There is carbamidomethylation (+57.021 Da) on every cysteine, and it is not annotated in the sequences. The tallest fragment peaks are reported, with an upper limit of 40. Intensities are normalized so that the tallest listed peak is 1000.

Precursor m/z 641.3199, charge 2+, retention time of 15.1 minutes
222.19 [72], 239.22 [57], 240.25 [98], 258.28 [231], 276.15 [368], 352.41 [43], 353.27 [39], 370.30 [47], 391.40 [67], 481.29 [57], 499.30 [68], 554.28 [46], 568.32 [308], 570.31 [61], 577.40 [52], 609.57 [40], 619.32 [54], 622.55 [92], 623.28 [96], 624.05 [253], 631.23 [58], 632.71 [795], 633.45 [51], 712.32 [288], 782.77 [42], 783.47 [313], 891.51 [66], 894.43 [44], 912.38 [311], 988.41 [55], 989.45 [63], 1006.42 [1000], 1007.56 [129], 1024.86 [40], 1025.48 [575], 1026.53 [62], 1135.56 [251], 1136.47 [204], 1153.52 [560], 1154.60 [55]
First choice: KQIEAGTYDEK (high)
Modifications: none
Chemical formula: C55H88N14O21
Calculated monoisotopic mass: 1280.6248 Da
Mass error: +0.3 ppm
Residues whose order the peaks leave open: G6-T7
What each peak is: 1006.42 b(9); 632.71 precursor-18(2+); 1025.48 y(9); 1153.52 y(10); 276.15 y(2); 783.47 y(7); 912.38 y(8); 568.32 b(10)(2+) or y(10)-18(2+); 712.32 y(6); 1135.56 b(10); 258.28 y(2)-18; 1007.56 b(9) M+1; 240.25 b(2)-17; 499.30 b(4); 891.51 b(8); 989.45 b(9)-17; 1026.53 y(9) M+1; 570.31 b(5); 481.29 b(4)-18; 239.22 b(2)-18; 988.41 b(9)-18; 1154.60 y(10) M+1; 577.40 y(10)(2+); 370.30 b(3); 554.28 y(4); 894.43 y(8)-18

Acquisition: The sample was taken from Verticillium longisporum. Conditions of this sample: strain: Vl43; material: culture supernatant (exoproteome); medium: simulated xylem medium; time: 4 days in test medium after 4 days pre-culture. Digest: trypsin. MS/MS on LTQ Orbitrap Velos, fragmentation by CID. Expect fragment mass errors of up to 0.5 m/z.